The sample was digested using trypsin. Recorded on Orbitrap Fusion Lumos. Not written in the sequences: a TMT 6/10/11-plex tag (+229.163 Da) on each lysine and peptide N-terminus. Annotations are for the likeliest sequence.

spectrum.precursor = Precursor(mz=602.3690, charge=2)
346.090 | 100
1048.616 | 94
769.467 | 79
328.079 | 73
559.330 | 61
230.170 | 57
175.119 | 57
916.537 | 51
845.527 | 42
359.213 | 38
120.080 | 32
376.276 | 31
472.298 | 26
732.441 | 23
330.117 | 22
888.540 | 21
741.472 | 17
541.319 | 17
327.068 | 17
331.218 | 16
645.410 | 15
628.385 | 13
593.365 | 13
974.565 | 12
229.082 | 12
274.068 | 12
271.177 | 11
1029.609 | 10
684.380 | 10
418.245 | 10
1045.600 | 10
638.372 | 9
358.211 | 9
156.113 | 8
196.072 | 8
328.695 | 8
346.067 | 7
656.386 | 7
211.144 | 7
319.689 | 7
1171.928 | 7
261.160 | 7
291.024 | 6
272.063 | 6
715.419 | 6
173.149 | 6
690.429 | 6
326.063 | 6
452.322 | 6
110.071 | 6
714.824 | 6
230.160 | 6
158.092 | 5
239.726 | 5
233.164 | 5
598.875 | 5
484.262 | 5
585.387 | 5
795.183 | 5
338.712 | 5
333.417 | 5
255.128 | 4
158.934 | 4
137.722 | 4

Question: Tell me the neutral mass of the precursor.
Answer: Multiplying (m/z − 1.00728) by 2 gives a neutral mass of 1202.723 Da.

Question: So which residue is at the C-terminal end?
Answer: R = arginine.

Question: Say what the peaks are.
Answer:
120.080  immonium F
158.092  y1-NH3
175.119  y1
211.144  internal PL
230.170  whole tag
233.164  internal LF-CO
261.160  internal LF
271.177  y2-NH3
331.218  a1
358.211  y6-NH3²⁺
359.213  b1
418.245  y3-NH3
472.298  b2
541.319  b3-H2O
559.330  b3
593.365  precursor-H2O²⁺
628.385  y5-NH3
638.372  b4-H2O
645.410  y5
656.386  b4
715.419  y6-NH3
732.441  y6
741.472  a5
769.467  b5
845.527  y7
888.540  a6
916.537  b6

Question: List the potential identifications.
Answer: ELSPLFLR [almost certain, 99%]

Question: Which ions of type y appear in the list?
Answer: y1, y5, y6 and y7.

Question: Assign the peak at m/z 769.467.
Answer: m/z 769.467 is assigned as b5, that is, the first 5 residues (ELSPL), charge 1+.